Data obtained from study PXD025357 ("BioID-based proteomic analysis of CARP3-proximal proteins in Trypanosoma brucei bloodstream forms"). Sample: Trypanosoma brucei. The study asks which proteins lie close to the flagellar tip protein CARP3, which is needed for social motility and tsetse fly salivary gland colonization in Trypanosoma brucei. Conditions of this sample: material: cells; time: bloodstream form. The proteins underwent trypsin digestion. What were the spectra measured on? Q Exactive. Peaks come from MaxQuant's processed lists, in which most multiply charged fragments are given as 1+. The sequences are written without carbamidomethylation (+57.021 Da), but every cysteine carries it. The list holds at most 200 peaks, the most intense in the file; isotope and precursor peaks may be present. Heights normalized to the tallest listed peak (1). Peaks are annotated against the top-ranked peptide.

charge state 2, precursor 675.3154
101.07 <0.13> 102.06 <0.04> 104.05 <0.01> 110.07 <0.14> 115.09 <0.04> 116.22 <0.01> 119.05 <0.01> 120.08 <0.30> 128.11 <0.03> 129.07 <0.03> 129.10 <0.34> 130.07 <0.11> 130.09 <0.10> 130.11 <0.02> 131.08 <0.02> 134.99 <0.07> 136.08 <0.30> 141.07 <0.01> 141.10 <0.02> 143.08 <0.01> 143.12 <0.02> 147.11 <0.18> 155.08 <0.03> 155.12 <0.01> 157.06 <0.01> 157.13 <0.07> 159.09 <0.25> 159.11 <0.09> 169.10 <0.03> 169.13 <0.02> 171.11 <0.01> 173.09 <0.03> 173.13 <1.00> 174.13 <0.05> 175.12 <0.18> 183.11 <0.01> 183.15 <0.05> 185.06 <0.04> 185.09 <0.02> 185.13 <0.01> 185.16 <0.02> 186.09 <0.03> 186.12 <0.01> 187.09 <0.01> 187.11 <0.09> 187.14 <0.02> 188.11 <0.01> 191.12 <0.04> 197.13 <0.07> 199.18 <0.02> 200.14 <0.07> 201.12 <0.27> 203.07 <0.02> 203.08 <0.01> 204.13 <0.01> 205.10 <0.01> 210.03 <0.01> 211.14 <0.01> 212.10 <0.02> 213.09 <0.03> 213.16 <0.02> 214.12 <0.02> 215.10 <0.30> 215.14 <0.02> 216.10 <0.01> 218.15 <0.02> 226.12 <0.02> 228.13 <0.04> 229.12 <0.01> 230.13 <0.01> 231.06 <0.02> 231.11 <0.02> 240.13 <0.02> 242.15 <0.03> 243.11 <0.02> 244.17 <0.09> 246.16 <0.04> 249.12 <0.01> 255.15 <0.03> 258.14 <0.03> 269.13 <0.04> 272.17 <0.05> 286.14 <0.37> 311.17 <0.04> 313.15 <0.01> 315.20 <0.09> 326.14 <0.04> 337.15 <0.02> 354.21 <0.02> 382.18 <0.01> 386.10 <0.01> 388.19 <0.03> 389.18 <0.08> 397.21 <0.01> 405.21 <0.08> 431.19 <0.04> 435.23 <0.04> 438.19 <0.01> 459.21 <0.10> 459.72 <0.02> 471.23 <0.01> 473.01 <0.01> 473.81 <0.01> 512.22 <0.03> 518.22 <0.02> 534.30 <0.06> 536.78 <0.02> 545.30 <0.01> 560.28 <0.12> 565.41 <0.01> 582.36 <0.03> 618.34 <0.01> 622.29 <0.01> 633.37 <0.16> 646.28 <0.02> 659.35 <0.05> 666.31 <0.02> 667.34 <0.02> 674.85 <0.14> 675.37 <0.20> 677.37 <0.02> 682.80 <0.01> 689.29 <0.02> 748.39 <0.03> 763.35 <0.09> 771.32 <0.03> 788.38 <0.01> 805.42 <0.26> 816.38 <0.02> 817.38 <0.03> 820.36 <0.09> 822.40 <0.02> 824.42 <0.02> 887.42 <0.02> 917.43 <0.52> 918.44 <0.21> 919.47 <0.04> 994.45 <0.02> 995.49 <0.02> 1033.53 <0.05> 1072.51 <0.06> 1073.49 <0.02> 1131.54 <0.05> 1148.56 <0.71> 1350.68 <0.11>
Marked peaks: y8 (917.43) | b3 (286.14) | y1-H2O (129.10) | F immonium (120.08) | b2 (215.10) | y1 (147.11) | Q immonium (101.07) | y1-NH3 (130.09) | y8^2 (459.21) | y6 (763.35) | y7 (820.36) | a2 (187.11) | y3-NH3 (389.18) | E immonium (102.06) | internal-DAFP (431.19) | a3 (258.14) | internal-PGPME (512.22) | y4-NH3 (518.22) | y1-H2O isotope (130.11) | p-H2O^2 (666.31) | y6^2 (382.18) | a2 isotope (188.11) | M immonium (104.05)
Proposed peptides:
1) VDAFPGPMEQMK, 0.99
PTMs: none
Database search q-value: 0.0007
Protein: Cytoplasmic dynein 2 light intermediate chain 1 (Tb11.01.8570, Q381A5)
Location: 249-260
Neutral mass: 1348.616 Da
Order not shown by the fragments: V1-D2, P7-M11